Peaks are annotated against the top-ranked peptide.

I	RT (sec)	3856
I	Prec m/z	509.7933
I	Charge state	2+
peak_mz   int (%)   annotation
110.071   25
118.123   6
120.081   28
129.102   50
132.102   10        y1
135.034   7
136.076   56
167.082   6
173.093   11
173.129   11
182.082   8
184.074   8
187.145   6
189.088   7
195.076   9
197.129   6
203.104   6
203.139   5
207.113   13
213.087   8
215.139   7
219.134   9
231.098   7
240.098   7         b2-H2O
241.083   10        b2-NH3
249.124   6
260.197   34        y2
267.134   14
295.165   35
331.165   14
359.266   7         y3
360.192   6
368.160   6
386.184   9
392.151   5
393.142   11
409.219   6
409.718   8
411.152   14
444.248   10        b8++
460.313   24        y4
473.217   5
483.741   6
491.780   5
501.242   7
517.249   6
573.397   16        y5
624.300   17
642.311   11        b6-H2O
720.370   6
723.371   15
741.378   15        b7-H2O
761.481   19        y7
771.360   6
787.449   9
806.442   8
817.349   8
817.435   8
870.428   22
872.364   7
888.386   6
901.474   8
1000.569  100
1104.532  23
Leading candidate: QESTLTVKI
Assignment confidence: very high, 99%
Next best: n/a
Share of listed intensity explained: 19%
Cleavages seen: 6 of 8
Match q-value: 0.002
Protein match: Synaptotagmin-7 (SYT7, O43581)
Residues: 148-156
Taxon: Homo sapiens

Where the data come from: The sample was taken from Homo sapiens. The spectra come from peptides that were not subjected to protease digestion. Which instrument? Orbitrap Ascend.